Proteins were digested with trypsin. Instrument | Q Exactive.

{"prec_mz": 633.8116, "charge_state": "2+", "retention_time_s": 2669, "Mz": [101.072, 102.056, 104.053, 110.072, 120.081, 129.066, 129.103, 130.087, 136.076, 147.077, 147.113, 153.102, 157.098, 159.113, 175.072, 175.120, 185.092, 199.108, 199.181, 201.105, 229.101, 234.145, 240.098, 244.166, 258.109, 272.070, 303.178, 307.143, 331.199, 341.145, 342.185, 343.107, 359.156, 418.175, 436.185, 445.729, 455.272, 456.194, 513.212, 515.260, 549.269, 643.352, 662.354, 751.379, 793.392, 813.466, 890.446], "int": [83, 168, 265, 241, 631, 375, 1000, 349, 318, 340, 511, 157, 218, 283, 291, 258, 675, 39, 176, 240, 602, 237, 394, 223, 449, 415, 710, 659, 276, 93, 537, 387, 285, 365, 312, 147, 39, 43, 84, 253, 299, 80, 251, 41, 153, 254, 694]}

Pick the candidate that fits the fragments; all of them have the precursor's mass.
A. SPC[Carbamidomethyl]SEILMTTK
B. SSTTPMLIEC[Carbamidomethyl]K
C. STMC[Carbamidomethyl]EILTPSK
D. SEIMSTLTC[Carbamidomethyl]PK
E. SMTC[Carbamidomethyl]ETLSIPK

Answer: B
b and y ion matches: 2 for A, 9 for B, 3 for C, 2 for D and 2 for E.

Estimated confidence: 90%
Fragment ions:
147.113  y1
307.143  y2
436.185  y3
549.269  y4
662.354  y5
793.392  y6
890.446  y7
445.729  y7 2+
175.072  b2
129.103  y1-H2O
130.087  y1-NH3
418.175  y3-H2O
258.109  b3-H2O
359.156  b4-H2O
147.077  a2
342.185  int. PML
102.056  imm(E)
104.053  imm(M)